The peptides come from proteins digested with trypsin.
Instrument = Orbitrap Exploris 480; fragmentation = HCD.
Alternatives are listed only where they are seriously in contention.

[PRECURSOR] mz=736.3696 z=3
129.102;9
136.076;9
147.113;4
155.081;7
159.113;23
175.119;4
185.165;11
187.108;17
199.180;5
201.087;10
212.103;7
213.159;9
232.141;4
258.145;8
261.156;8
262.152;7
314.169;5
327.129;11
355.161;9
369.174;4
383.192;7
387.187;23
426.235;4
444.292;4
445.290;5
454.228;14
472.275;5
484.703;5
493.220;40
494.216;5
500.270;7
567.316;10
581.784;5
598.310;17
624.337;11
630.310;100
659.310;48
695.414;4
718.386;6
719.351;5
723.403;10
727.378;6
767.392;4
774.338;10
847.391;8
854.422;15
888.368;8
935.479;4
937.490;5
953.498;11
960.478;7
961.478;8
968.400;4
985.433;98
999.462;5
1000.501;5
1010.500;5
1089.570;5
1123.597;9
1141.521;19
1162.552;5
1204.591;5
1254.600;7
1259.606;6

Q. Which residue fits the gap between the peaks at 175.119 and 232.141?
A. Delta = 57.022; match: glycine (G) (residue mass 57.021).

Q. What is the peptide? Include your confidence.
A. SVAEIPEGAVIGVPNDPSNEGR
ID confidence: 99%
Could also be: nothing close

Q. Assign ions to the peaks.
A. 985.433 y9; 659.310 y6; 493.220 y9^2+; 159.113 a2; 387.187 b4; 1141.521 y11; 187.108 b2; 854.422 b9; 454.228 PEGAV internal; 953.498 b10; 185.165 VI-28 internal; 327.129 PND internal; 567.316 PEGAVI internal; 201.087 AE internal; 774.338 y7; 1123.597 b12; 213.159 VI internal; 355.161 PEGA internal; 258.145 b3; 500.270 b5; 1254.600 y12; 212.103 PN internal; 472.275 a5; 484.703 y9-17^2+; 314.169 AEI internal; 369.174 b4-18; 232.141 y2; 175.119 y1; 935.479 b10-18; 968.400 y9-17

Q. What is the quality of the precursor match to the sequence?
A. The theoretical m/z is 736.3695, which gives an error of +0.2 ppm.

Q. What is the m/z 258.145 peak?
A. Ion b3 is the peak at m/z 258.145: the first 3 residues (SVA), charge 1+.